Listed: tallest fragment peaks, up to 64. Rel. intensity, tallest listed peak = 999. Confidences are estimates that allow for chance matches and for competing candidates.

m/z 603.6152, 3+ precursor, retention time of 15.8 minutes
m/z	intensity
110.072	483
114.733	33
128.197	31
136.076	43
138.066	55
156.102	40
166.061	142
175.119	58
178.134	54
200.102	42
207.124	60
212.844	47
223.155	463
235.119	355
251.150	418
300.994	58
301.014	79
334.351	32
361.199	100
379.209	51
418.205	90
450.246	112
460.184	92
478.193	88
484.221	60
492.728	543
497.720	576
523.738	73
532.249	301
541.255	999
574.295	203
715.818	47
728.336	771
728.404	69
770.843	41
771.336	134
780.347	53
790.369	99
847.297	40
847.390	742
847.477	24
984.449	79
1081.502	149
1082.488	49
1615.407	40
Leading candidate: HIQAYDPHGGK[+72.0211]DNER
Match confidence: likely
Not ruled out: none in contention
Precursor neutral mass: 1807.824 Da
What each peak is:
- y1, 175.119
- y3, 418.205
- y6, 790.369
- y7, 847.390
- y8, 984.449
- y8^2, 492.728
- y9, 1081.502
- y9^2, 541.255
- y12^2, 715.818
- b2, 251.150
- b3, 379.209
- b4, 450.246
- b6, 728.336
- y9-H2O^2, 532.249
- y13-H2O^2, 770.843
- y13-NH3^2, 771.336
- b3-H2O, 361.199
- a2, 223.155
- internal QA, 200.102
- internal PH-CO, 207.124
- internal PH, 235.119
- internal QAYD, 478.193
- imm. H, 110.072
- imm. Y, 136.076

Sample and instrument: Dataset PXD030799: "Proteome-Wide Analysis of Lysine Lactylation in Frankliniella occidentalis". Organism: Frankliniella sp. BIOUG14947-G11. Whole thrips ground in liquid nitrogen, urea lysis, TCA precipitation, trypsin digestion, anti-L-lactyllysine antibody immunoaffinity enrichment; nanoLC reversed-phase C18, 60 min gradient, Orbitrap data-dependent MS/MS (HCD). Sample conditions: material: whole insect; extract: anti-lactyllysine immunoaffinity enrichment. For digestion, trypsin was used. Fragmentation was carried out by HCD, with Q Exactive HF as the instrument.